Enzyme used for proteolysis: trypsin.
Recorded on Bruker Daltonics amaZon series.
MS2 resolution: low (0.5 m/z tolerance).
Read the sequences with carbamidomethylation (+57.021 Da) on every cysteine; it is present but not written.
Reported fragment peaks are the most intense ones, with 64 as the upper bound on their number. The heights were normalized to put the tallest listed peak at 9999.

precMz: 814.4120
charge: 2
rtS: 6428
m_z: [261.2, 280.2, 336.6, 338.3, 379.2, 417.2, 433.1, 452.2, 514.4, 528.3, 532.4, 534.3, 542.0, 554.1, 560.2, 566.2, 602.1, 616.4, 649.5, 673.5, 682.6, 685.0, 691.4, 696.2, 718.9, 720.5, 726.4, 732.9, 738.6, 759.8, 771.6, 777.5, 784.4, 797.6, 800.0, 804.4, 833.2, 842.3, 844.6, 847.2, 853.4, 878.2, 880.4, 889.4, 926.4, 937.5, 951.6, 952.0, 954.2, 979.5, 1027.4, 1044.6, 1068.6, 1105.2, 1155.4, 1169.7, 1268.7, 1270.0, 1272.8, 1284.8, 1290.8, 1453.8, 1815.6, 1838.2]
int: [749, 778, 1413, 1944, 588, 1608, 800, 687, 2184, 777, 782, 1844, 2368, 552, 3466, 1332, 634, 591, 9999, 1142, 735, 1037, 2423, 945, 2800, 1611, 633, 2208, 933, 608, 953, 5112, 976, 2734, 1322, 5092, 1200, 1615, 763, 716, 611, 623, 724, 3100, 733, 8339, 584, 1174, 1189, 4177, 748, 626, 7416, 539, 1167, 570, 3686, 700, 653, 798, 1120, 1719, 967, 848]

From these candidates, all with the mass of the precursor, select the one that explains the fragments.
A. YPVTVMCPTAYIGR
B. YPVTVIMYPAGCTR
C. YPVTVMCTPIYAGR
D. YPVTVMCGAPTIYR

D, peptide YPVTVMCGAPTIYR. How many b and y ions match? 10 for A, 9 for B, 11 for C and 15 for D.

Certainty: 99%
What each peak is: {"b2": 261.2, "y2": 338.3, "a5": 532.4, "y4-H2O": 534.3, "b5": 560.2, "y5": 649.5, "b6-H2O": 673.5, "b6": 691.4, "y6": 720.5, "y13++": 732.9, "y7": 777.5, "a8": 880.4, "y8": 937.5, "a9": 951.6, "b9": 979.5, "y9": 1068.6, "y11": 1268.7, "b12-H2O": 1272.8, "b12": 1290.8, "b13": 1453.8}